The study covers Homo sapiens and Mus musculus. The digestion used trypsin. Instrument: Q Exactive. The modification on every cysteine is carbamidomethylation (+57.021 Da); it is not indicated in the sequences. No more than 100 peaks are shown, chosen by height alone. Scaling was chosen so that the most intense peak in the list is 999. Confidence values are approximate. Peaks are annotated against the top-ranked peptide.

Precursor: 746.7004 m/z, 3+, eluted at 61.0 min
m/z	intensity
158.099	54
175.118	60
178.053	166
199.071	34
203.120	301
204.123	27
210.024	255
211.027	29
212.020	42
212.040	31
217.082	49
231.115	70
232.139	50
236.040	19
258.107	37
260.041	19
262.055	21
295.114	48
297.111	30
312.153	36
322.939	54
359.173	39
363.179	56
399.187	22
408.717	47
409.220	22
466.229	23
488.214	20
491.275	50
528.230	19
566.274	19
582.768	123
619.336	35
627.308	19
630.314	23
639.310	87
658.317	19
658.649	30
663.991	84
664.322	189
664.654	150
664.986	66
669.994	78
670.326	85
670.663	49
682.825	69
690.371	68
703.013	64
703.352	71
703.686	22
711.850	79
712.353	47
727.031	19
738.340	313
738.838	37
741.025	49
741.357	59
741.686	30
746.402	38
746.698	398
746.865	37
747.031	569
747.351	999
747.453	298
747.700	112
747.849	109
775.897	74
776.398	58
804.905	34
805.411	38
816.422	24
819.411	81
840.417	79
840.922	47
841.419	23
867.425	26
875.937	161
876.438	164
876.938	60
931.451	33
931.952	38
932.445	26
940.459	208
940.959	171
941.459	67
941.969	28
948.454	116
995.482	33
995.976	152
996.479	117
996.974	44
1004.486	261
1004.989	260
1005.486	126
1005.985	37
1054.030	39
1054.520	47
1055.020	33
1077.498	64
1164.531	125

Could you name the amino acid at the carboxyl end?
Arginine, i.e. R.

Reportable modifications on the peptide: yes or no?
No.

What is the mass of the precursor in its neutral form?
A neutral mass of 2237.079 Da follows from (m/z − 1.00728) × 3.

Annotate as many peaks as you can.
[(175.118, "y(1) +R"), (816.422, "y(6)"), (408.717, "y(6)++"), (931.451, "y(7) +D"), (466.229, "y(7)++"), (566.274, "y(9)++ +AE"), (630.314, "y(10)++ +K"), (711.850, "y(11)++ +Y"), (775.897, "y(12)++ +K"), (840.417, "y(13)++ +E"), (875.937, "y(14)++ +A"), (940.459, "y(15)++ +E"), (627.308, "y(15)+++"), (1004.486, "y(16)++ +Q"), (669.994, "y(16)+++"), (1054.030, "y(17)++ +V"), (703.013, "y(17)+++"), (231.115, "b(2) +MV"), (359.173, "b(3) +Q"), (488.214, "b(4) +E"), (867.425, "y(14)-NH3++"), (995.482, "y(16)-H2O++"), (995.976, "y(16)-NH3++"), (203.120, "a(2)"), (741.025, "parent-NH3+++"), (746.698, "parent+++"), (204.123, "a(2) isotope"), (409.220, "y(6)++ isotope"), (670.326, "y(16)+++ isotope"), (670.663, "y(16)+++ 2nd isotope"), (703.352, "y(17)+++ isotope"), (703.686, "y(17)+++ 2nd isotope"), (712.353, "y(11)++ isotope"), (741.357, "parent-NH3+++ isotope"), (741.686, "parent-NH3+++ 2nd isotope"), (747.031, "parent+++ isotope"), (776.398, "y(12)++ isotope"), (840.922, "y(13)++ isotope"), (841.419, "y(13)++ 2nd isotope"), (876.438, "y(14)++ isotope"), (876.938, "y(14)++ 2nd isotope"), (940.959, "y(15)++ isotope"), (941.459, "y(15)++ 2nd isotope"), (941.969, "y(15)++ 3rd isotope"), (996.479, "y(16)-NH3++ isotope"), (996.974, "y(16)-NH3++ 2nd isotope"), (1004.989, "y(16)++ isotope"), (1005.486, "y(16)++ 2nd isotope"), (1005.985, "y(16)++ 3rd isotope")]

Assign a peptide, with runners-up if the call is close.
  MVQEAEKYKAEDEVQRER (firm)
Another precursor seems to contribute: ESLSEEEAQKMGR/2 at m/z 747.35, with b(2) 217.082, y(2) 232.139, y(3) 363.179, y(4) 491.275, y(5) 619.336, y(6) 690.371, y(7) 819.411, y(8) 948.454, y(9) 1077.498, y(10) 1164.531